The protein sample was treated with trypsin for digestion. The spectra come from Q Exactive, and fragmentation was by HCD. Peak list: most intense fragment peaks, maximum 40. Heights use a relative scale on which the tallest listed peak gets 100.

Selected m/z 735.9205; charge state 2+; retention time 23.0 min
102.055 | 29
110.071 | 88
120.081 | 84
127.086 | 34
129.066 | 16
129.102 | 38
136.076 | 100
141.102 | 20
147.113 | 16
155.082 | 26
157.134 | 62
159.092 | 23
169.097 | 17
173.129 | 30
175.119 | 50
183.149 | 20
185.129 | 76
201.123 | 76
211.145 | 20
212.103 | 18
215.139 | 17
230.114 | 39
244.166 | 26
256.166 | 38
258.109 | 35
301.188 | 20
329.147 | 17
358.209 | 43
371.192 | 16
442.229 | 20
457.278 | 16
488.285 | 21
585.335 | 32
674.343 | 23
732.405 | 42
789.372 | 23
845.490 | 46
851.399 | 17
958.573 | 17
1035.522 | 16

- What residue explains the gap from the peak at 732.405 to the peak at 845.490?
  The two peaks differ by 113.085; this matches leucine or isoleucine (L/I), residue mass 113.084.

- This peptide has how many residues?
  Its length is 16 residues.

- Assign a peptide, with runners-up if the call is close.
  {"ALAADAILFGAVGGPK": 0.99}

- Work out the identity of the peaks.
  120.081 (imm. F), 129.102 (y(1)-H2O), 147.113 (y(1)), 157.134 (a(2)), 185.129 (b(2)), 212.103 (internal GGP), 244.166 (y(2)), 256.166 (b(3)), 258.109 (internal AAD), 301.188 (y(3)), 329.147 (internal AADA), 358.209 (y(4)), 371.192 (internal LAAD), 442.229 (b(5)), 457.278 (y(5)), 585.335 (y(7)), 732.405 (y(8)), 845.490 (y(9)), 958.573 (y(10))

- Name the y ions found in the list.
  y1, y2, y3, y4, y5, y7, y8, y9 and y10.

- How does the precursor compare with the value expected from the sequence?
  With a calculated m/z of 735.9194, the error comes to +1.5 ppm.

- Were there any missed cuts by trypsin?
  None.

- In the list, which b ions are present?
  b2, b3 and b5.